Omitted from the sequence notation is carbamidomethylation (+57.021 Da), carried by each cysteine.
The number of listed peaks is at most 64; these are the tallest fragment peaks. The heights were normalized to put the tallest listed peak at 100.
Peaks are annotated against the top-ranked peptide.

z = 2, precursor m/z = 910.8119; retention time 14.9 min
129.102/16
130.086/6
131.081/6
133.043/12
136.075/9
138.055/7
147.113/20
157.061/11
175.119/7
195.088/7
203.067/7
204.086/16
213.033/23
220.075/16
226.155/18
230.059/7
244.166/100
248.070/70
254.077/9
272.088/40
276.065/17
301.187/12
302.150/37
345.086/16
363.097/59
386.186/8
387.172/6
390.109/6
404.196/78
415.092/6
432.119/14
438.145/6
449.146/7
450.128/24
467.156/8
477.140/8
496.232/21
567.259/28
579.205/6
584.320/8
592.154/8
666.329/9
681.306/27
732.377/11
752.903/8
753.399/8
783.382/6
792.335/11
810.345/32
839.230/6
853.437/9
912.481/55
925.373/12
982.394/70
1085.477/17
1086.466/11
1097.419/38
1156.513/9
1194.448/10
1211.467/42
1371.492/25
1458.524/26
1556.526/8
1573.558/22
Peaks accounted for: {"y1-H2O": 129.102, "y1-NH3": 130.086, "C(cam) immonium": 133.043, "Y immonium": 136.075, "y1": 147.113, "internal-DS": 203.067, "a2": 220.075, "y2-H2O": 226.155, "b2-H2O": 230.059, "y2": 244.166, "b2": 248.070, "internal-CD": 276.065, "b3-H2O": 345.086, "b3": 363.097, "y3-H2O": 386.186, "y3-NH3": 387.172, "internal-CND": 390.109, "y3": 404.196, "b4-H2O": 432.119, "internal-NYC": 438.145, "b4": 450.128, "internal-DSCN": 477.140, "y4": 567.259, "b5-H2O": 592.154, "y5": 681.306, "y6-H2O": 792.335, "y6": 810.345, "b7": 839.230, "y7": 925.373, "y8": 982.394, "y9": 1097.419, "y10-NH3": 1194.448, "y10": 1211.467, "y11": 1371.492, "y12": 1458.524, "y13-NH3": 1556.526, "y13": 1573.558}
Ranking: {"SCDSCNDGDENYCPK": "99%"}
Modifications: only the fixed ones | Chemical formula: C68H101N21O32S3 | Monoisotopic mass: 1819.6084 Da | Mass error: +0.5 ppm | Backbone bonds with an ion: 13 of 14 | Measured neutral mass: 1819.609 Da

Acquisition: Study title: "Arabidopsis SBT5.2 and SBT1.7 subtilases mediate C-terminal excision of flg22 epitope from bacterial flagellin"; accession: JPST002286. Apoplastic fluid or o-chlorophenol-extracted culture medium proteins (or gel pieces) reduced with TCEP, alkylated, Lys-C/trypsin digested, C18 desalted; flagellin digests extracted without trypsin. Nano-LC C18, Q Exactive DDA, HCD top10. Sample details: organism: Arabidopsis thaliana; strain: Columbia; material: leaf apoplastic fluid; genotype: wild type; extract: Lys-C/trypsin digest. Protein digestion was performed with trypsin. The instrument was Q Exactive, and the fragmentation method was HCD.